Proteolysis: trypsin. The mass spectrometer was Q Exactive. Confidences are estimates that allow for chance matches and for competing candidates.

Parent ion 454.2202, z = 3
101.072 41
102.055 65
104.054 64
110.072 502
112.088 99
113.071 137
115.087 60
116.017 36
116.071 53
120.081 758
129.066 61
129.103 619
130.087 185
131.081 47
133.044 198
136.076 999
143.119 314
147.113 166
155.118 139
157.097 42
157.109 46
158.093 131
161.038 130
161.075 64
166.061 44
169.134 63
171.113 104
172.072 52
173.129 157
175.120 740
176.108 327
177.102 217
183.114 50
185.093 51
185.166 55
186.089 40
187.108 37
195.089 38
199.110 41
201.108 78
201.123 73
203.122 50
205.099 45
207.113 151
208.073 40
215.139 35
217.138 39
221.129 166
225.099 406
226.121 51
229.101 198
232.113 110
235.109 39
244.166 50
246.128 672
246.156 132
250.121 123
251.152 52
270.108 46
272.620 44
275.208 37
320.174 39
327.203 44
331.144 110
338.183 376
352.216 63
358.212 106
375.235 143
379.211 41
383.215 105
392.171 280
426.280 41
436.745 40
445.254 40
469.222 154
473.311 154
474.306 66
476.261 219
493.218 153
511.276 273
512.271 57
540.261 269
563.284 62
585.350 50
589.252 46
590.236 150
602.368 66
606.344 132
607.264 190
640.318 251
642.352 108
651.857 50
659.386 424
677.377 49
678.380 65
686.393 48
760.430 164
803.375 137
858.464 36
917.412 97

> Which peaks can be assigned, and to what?
175.120: y1 | 246.156: y2 | 383.215: y3 | 511.276: y4 | 640.318: y5 | 803.375: y6 | 917.412: y7 | 331.144: b3 | 157.109: y1-H2O | 158.093: y1-NH3 | 540.261: b5-H2O | 133.044: a1 | 246.128: a2 | 101.072: immonium Q | 102.055: immonium E | 110.072: immonium H | 112.088: immonium R-NH3 | 136.076: immonium Y

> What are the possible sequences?
C(+57.02)LGLNYEQHAR - 98%
Probable second peptide in the scan: SHLMALTNTGC(+57.02)R/3 at m/z 454.22, with 225.099: b2 | 338.183: b3 | 392.171: y3 | 469.222: b4 | 493.218: y4 | 607.264: y5